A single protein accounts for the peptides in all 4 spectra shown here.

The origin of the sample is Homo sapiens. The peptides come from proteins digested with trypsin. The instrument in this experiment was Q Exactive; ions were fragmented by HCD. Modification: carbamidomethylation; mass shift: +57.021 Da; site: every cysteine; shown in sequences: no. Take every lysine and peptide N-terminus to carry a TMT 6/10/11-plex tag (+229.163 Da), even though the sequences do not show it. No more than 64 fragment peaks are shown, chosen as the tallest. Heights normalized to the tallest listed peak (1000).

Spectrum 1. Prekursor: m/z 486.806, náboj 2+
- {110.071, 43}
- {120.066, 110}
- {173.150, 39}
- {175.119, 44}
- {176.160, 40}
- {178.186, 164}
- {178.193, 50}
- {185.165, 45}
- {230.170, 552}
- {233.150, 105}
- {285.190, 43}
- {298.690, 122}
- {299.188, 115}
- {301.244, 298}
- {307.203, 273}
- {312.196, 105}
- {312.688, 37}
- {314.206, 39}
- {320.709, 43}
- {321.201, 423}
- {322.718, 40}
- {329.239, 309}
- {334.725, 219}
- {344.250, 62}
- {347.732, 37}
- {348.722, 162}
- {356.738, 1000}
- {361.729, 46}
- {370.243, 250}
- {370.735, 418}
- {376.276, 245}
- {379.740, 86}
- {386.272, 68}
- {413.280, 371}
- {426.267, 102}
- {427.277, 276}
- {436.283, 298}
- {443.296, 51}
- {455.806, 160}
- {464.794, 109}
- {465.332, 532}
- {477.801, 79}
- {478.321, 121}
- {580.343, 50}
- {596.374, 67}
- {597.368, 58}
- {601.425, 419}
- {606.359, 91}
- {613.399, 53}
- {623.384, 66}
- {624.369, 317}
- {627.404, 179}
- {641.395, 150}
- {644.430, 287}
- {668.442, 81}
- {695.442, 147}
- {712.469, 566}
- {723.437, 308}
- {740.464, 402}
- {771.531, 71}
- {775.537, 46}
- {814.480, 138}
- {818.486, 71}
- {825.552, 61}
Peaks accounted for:
| m/z | ion |
|---|---|
| 120.066 | y1 +T |
| 233.150 | y2 +I |
| 386.272 | b1 +R |
| 443.296 | b2 +G |
| 641.395 | b4 +PT |
| 321.201 | b4²⁺ |
| 740.464 | b5 +V |
| 370.735 | b5²⁺ |
| 427.277 | b6²⁺ +I |
| 314.206 | y3-H2O |
| 426.267 | b2-NH3 |
| 623.384 | b4-H2O |
| 624.369 | b4-NH3 |
| 312.196 | b4-H2O²⁺ |
| 312.688 | b4-NH3²⁺ |
| 723.437 | b5-NH3 |
| 361.729 | b5-H2O²⁺ |
| 613.399 | a4 |
| 712.469 | a5 |
| 477.801 | prec-H2O²⁺ |
| 230.170 | cleaved tag |
Rank 1: RGPTVIT 90%

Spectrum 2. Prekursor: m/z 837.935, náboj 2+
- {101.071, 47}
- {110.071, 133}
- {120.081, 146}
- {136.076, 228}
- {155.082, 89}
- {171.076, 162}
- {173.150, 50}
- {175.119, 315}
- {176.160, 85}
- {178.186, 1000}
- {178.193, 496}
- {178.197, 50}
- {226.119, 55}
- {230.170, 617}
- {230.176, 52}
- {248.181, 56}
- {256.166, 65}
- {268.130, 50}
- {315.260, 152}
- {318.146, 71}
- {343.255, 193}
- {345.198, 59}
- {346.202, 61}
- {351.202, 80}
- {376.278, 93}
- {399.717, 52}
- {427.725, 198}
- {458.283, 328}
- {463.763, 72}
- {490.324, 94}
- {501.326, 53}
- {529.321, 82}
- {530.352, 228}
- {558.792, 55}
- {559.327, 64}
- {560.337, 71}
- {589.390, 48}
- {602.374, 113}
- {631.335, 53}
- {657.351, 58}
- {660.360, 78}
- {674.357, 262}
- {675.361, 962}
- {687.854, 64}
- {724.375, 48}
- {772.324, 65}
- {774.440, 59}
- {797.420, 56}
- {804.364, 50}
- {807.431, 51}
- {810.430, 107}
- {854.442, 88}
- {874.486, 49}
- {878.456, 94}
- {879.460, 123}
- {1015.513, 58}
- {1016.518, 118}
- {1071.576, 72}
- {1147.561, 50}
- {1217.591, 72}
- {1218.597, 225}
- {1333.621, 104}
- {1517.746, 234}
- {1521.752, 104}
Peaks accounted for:
| m/z | ion |
|---|---|
| 175.119 | y1 +R |
| 878.456 | y8 |
| 1015.513 | y9 +H |
| 1217.591 | y11 +AM |
| 343.255 | b1 +I |
| 458.283 | b2 +D |
| 529.321 | b3 +A |
| 660.360 | b4 +M |
| 797.420 | b5 +H |
| 854.442 | b6 +G |
| 427.725 | b6²⁺ |
| 315.260 | a1 |
| 501.326 | a3 |
| 318.146 | internal GPY |
| 110.071 | imm(H) |
| 136.076 | imm(Y) |
| 230.170 | cleaved tag |
Rank 1: IDAMHGVMGPYVR 99%

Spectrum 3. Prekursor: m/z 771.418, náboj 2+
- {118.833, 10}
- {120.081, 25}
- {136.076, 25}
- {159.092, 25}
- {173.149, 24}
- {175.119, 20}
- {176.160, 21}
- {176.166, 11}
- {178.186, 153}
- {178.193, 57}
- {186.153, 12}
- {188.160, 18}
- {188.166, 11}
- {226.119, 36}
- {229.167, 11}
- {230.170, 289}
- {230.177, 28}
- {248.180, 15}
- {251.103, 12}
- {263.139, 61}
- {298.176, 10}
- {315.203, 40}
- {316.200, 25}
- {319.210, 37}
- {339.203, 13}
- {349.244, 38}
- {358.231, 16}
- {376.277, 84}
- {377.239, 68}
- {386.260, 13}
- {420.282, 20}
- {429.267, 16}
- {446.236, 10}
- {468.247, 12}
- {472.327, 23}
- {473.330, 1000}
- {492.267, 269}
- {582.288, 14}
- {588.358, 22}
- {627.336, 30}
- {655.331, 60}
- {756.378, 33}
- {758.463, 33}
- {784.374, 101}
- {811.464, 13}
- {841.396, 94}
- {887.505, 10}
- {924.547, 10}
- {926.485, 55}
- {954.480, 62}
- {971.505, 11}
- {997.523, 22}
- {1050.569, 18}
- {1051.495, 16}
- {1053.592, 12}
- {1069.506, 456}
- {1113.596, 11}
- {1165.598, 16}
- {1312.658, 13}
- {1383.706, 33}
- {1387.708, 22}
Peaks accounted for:
| m/z | ion |
|---|---|
| 376.277 | y1 +K |
| 473.330 | y2 +P |
| 588.358 | y3 +D |
| 758.463 | y5 +GL |
| 887.505 | y6 +E |
| 1050.569 | y7 +Y |
| 1165.598 | y8 +D |
| 377.239 | b1 +F |
| 492.267 | b2 +D |
| 655.331 | b3 +Y |
| 784.374 | b4 +E |
| 841.396 | b5 +G |
| 954.480 | b6 +L |
| 1069.506 | b7 +D |
| 1051.495 | b7-H2O |
| 349.244 | a1 |
| 627.336 | a3 |
| 756.378 | a4 |
| 926.485 | a6 |
| 120.081 | imm(F) |
| 136.076 | imm(Y) |
| 230.170 | cleaved tag |
Rank 1: FDYEGLDPK 99%

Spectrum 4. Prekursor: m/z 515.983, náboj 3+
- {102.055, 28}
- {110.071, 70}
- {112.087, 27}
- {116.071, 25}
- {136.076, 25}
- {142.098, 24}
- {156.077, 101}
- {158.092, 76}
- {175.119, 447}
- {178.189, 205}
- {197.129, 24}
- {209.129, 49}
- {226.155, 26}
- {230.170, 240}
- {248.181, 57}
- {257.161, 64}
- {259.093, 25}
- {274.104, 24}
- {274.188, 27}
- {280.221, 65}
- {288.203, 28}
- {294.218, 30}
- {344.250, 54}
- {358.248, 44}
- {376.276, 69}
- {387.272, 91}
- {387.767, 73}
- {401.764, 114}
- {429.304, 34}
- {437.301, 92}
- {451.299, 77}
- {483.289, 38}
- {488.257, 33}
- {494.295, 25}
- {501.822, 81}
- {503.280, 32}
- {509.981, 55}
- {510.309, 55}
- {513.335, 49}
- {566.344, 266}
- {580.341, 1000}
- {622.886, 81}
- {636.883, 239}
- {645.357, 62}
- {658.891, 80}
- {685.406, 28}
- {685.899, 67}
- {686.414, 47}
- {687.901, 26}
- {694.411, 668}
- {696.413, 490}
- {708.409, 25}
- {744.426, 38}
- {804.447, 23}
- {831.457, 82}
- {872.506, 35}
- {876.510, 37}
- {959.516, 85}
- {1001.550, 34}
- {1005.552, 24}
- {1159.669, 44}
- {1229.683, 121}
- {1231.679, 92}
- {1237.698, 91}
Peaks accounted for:
| m/z | ion |
|---|---|
| 175.119 | y1 +R |
| 274.188 | y2 +V |
| 387.272 | y3 +I |
| 645.357 | y5 +EE |
| 744.426 | y6 +V |
| 831.457 | y7 +S |
| 959.516 | y8 +Q |
| 294.218 | b1²⁺ +K |
| 358.248 | b2²⁺ +Q |
| 401.764 | b3²⁺ +S |
| 451.299 | b4²⁺ +V |
| 1159.669 | b6 +EE |
| 580.341 | b6²⁺ |
| 636.883 | b7²⁺ +I |
| 686.414 | b8²⁺ +V |
| 158.092 | y1-NH3 |
| 257.161 | y2-NH3 |
| 509.981 | prec-H2O³⁺ |
| 510.309 | prec-NH3³⁺ |
| 259.093 | internal EE |
| 102.055 | imm(E) |
| 112.087 | imm(R-NH3) |
| 230.170 | cleaved tag |
Rank 1: KQSVEEIVR 99%

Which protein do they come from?
Phosphoglucomutase-like protein 5 (PGM5, Q15124).

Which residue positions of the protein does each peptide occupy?
IDAMHGVMGPYVR (227-239), KQSVEEIVR (411-419), FDYEGLDPK (433-441), RGPTVIT (561-567).

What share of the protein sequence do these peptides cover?
Together they cover 38 out of 567 residues (7%).